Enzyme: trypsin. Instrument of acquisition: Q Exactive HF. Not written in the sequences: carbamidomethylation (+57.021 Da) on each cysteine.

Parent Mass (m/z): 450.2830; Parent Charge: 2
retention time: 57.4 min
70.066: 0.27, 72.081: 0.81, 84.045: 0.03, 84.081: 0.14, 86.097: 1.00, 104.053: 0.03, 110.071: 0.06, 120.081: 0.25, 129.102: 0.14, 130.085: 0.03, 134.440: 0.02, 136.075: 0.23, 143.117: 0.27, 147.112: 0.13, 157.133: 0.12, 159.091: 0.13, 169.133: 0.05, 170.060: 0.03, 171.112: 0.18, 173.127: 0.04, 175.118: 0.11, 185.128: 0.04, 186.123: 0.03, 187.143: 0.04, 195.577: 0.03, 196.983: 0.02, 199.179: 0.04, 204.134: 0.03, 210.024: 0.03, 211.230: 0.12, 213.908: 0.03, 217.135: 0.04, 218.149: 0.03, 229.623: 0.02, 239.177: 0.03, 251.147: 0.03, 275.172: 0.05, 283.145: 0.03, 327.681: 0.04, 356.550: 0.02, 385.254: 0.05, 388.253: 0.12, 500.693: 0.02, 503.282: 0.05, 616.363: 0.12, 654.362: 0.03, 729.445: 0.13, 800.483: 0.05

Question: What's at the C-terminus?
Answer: K, that is, lysine.

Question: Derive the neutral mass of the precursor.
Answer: From (m/z − 1.00728) × 2 we get 898.551 Da.

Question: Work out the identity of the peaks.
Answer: 72.081 = Imm-V | 84.081 = Imm-K-NH3 | 86.097 = Imm-L/I | 129.102 = y1-H2O | 130.085 = y1-NH3 | 143.117 = a2 | 147.112 = y1 | 157.133 = internal AL-CO | 171.112 = b2 | 185.128 = internal AL | 218.149 = y2 | 275.172 = y3 | 388.253 = y4 | 503.282 = y5 | 616.363 = y6 | 729.445 = y7 | 800.483 = y8

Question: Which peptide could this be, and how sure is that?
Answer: {"VALLDLGAK": 0.99}